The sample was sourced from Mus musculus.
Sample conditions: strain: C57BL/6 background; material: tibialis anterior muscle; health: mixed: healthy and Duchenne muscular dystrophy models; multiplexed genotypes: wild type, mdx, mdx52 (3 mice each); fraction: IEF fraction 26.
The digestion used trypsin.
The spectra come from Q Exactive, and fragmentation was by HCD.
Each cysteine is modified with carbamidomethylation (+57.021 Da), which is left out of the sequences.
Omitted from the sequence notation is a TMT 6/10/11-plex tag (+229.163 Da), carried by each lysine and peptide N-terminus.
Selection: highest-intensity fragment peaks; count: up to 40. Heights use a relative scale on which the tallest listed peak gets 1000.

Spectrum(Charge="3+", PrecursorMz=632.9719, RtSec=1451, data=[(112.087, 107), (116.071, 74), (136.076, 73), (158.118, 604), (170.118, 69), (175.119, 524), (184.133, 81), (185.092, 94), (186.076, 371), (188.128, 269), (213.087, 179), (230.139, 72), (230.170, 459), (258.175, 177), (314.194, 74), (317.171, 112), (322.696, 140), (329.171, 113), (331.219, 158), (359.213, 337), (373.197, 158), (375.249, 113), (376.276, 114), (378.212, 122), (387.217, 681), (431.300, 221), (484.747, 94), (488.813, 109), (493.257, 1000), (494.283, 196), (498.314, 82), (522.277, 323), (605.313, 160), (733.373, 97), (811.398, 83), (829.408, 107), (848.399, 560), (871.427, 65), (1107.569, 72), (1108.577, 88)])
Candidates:
* EYM(+15.99)QDPDEEALRR	99%
Elemental formula: C76[13C]4H126N21[15N]O29S | Calculated mass: 1895.8886 Da | Explained intensity: 67% | Backbone bonds with an ion: 8 of 12 | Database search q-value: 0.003 | Protein's organism: Mus musculus | Termini: one end was not made by the enzyme
Annotation: y1 at 175.119 | y2 at 331.219 | y4 2+ at 258.175 | y5 2+ at 322.696 | y6 2+ at 387.217 | y8 2+ at 493.257 | b1 at 359.213 | b2 at 522.277 | y2-NH3 at 314.194 | y4-NH3 at 498.314 | y6-H2O 2+ at 378.212 | y7-NH3 at 871.427 | y8-NH3 2+ at 484.747 | b3-CH4SO at 605.313 | b4-CH4SO at 733.373 | b5-CH4SO at 848.399 | a2 at 494.283 | internal-DP-CO at 185.092 | internal-DP at 213.087 | imm R-NH3 at 112.087 | imm Y at 136.076 | tag ion at 230.170